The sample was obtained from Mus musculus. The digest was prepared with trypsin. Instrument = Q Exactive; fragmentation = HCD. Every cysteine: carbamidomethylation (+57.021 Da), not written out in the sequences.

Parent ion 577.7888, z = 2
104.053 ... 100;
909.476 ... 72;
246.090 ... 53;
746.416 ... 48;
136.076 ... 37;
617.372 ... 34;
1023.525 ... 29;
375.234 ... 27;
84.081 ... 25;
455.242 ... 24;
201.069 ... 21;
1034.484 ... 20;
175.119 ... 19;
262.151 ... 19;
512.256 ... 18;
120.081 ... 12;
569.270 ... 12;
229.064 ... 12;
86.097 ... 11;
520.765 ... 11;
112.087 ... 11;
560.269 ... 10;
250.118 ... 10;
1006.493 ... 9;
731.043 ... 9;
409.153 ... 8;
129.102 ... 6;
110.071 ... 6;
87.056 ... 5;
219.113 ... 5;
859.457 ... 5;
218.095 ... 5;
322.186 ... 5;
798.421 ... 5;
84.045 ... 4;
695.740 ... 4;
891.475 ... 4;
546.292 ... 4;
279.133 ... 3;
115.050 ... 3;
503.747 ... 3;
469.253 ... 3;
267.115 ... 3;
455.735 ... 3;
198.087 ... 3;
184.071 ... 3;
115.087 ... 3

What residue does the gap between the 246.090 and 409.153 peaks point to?
Spacing 163.063 -> tyrosine (Y), residue mass 163.063.

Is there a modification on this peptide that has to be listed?
Yes, it carries a diglycine remnant of ubiquitin on K5.

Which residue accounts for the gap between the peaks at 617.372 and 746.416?
The spacing comes out at 129.044. That corresponds to glutamate (E), residue mass 129.043.

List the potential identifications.
MNYEK[+114.0429]LSR
Certainty: very likely

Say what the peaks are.
84.045 Imm-E-H2O | 86.097 Imm-L/I | 87.056 Imm-N | 104.053 Imm-M | 112.087 Imm-R-NH3 | 136.076 Imm-Y | 175.119 y1 | 218.095 a2 | 229.064 b2-NH3 | 246.090 b2 | 262.151 y2 | 375.234 y3 | 409.153 b3 | 455.242 y6++ | 503.747 y7-NH3++ | 569.270 p-NH3++ | 617.372 y4 | 746.416 y5 | 891.475 y6-H2O | 909.476 y6 | 1006.493 y7-NH3 | 1023.525 y7

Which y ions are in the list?
y1, y2, y3, y4, y5, y6 and y7.

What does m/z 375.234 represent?
It is y3 at m/z 375.234: the last 3 residues (LSR), charge 1+.

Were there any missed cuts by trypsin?
No, none.